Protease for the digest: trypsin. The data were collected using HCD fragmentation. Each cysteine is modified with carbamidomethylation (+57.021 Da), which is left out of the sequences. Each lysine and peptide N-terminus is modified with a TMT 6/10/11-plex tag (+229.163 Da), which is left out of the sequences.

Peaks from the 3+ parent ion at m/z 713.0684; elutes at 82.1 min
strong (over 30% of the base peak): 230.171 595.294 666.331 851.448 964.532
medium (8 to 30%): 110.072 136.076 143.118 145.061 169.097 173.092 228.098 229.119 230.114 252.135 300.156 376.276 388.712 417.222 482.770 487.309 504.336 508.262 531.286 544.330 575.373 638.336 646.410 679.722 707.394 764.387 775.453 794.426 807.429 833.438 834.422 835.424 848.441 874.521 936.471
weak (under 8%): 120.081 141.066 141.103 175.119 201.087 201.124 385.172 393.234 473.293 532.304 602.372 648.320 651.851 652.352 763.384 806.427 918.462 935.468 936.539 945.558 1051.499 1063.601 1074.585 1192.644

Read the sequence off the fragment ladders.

The neutral mass calculated from the precursor m/z 713.0684 and charge 3+ is 2136.183 Da.

In the y series, reading runs from the C-terminus and begins at water plus a proton (19.018):
y1 376.276: +357.258 = K(+229.16)
y2 504.336: +128.060 = Q
y3 575.373: +71.037 = A
y4 646.410: +71.037 = A
y5 775.453: +129.043 = E
y6 874.521: +99.068 = V
y7 945.558: +71.037 = A
Between the last y ion and the whole peptide (MH+): 1191.63 = an unresolved gap

b series, N-terminal residue first, counted from a proton (1.007):
b? 473.293: +472.286 = maybe R + S, after taking off the terminal +229.16; order not shown
b? 544.330: +71.037 = A
b? 707.394: +163.064 = Y
b? 794.426: +87.032 = S
b? 851.448: +57.022 = G
b? 964.532: +113.084 = L/I
b? 1063.601: +99.069 = V
b? 1192.644: +129.043 = E

Putting the steps together: [gap 472.286]AYSGLVEAVEAAQK. This is not a full sequence. I and L are not distinguished.

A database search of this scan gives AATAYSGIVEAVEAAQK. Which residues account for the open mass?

(tmt)-AAT accounts for the 472.286 gap (calc. 472.285).
Total: 2136.183 Da calculated, 2136.183 Da from the precursor.

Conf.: firm
Peak labels:
ion	m/z
imm(Y)	136.076
tag ion	230.171
internal VEA	300.156
y1	376.276
b3	473.293
y2-NH3	487.309
y2	504.336
b4	544.330
y3	575.373
y4	646.410
b5	707.394
y5	775.453
b6	794.426
b7-H2O	833.438
b7	851.448
y6	874.521
a8	936.539
y7	945.558
b8	964.532
b9	1063.601
b10	1192.644